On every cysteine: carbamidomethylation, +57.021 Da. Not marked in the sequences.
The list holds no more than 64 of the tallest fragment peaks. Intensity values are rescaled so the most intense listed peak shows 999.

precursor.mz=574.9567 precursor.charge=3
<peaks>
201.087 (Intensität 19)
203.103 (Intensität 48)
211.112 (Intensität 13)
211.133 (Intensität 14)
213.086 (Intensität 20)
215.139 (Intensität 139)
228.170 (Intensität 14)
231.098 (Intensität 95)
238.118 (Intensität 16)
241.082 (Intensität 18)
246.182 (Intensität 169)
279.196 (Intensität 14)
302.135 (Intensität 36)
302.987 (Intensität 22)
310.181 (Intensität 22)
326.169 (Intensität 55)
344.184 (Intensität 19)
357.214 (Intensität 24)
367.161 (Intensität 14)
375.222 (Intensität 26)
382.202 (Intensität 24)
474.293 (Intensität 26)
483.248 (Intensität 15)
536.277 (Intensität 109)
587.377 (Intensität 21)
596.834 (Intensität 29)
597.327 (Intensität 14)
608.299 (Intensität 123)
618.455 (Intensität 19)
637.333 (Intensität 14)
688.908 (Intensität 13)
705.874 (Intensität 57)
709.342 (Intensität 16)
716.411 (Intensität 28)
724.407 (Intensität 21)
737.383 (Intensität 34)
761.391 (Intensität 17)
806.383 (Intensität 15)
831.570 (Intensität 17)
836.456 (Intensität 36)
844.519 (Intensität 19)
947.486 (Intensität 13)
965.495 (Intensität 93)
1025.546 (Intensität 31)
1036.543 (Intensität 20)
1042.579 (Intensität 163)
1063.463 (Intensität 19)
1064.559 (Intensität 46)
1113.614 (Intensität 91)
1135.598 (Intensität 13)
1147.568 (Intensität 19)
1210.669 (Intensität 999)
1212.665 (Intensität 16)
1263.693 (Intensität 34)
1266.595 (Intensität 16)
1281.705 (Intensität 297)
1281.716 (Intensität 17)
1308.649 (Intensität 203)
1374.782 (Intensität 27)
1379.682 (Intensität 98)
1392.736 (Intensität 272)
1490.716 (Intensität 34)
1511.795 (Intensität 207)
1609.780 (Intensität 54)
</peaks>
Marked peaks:
201.087 → int(EA)
203.103 → int(TE-CO)
213.086 → int(TE-H2O)
215.139 → b2
228.170 → y2-H2O
231.098 → int(TE)
246.182 → y2
302.135 → int(TEA)
326.169 → b3-H2O
344.184 → b3
357.214 → y3-H2O
375.222 → y3
474.293 → y4
587.377 → y5
705.874 → y13-H3PO4^2
844.519 → y7
1042.579 → y9-H3PO4
1113.614 → y10-H3PO4
1210.669 → y11-H3PO4
1281.705 → y12-H3PO4
1308.649 → y11
1379.682 → y12
1490.716 → y13-H2O
1511.795 → y14-H3PO4
1609.780 → y14
Candidate sequences: {"ITEAPAS(+79.97)EKEIVEVK": 0.99}
Molecular formula: C72H124N17O29P | Theoretical neutral mass: 1721.8488 Da | Mass error: -0.3 ppm | Source protein: High mobility group nucleosome-binding domain-containing protein 5 (HMGN5, P82970) | Location: 87-101 | Species: Homo sapiens | Precursor neutral mass: 1721.848 Da | Stretches of unproven order: P5-E8, K9-E10, V14-K15

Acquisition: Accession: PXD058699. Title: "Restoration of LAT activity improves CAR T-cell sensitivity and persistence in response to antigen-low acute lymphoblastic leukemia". Source organism: Homo sapiens. Digestion was done with trypsin. Mass spectrometer: Q Exactive HF-X. Fragment peaks have been charge-reduced to 1+ wherever their charge could be determined.